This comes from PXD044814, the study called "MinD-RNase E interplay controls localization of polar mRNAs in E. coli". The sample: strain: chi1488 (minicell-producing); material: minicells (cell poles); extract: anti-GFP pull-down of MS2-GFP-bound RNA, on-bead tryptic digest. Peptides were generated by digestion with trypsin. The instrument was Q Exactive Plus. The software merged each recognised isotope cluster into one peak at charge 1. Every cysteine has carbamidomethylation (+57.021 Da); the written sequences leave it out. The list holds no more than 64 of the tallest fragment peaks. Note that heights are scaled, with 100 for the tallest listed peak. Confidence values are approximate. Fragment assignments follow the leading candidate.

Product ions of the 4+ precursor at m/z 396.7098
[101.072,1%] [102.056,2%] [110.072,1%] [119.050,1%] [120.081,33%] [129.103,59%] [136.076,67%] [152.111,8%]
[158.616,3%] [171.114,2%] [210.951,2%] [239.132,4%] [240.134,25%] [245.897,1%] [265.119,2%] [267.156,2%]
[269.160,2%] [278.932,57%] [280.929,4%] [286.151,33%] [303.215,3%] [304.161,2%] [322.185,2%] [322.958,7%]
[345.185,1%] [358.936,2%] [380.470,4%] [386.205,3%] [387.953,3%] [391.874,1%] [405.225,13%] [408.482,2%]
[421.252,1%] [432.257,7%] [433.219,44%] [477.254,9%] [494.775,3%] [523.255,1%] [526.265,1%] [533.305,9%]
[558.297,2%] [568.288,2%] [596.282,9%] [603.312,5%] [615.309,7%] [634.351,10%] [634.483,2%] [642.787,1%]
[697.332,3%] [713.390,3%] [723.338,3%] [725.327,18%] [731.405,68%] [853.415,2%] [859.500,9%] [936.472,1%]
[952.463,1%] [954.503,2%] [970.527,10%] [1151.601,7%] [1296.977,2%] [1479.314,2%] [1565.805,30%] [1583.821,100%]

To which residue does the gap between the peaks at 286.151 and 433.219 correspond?
The spacing comes out at 147.068. That corresponds to phenylalanine (F), residue mass 147.068.

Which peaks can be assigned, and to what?
102.056 E immonium, 120.081 F immonium, 129.103 y1-H2O, 136.076 Y immonium, 152.111 y2++, 267.156 y4++, 286.151 b2, 303.215 y2, 405.225 a3, 421.252 y7-H2O++, 432.257 y3, 433.219 b3, 494.775 y8++, 526.265 b8++, 533.305 y4, 568.288 a4, 596.282 b4, 634.351 y5, 697.332 a5, 713.390 y6-H2O, 725.327 b5, 731.405 y6, 853.415 b6, 859.500 y7, 970.527 y8-H2O, 1151.601 y9, 1583.821 p

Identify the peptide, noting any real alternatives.
* REFYEKPTTERK, confident, 99%

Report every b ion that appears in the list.
b2, b3, b4, b5, b6 and b8.

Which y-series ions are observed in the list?
y2, y3, y4, y5, y6, y7, y8 and y9.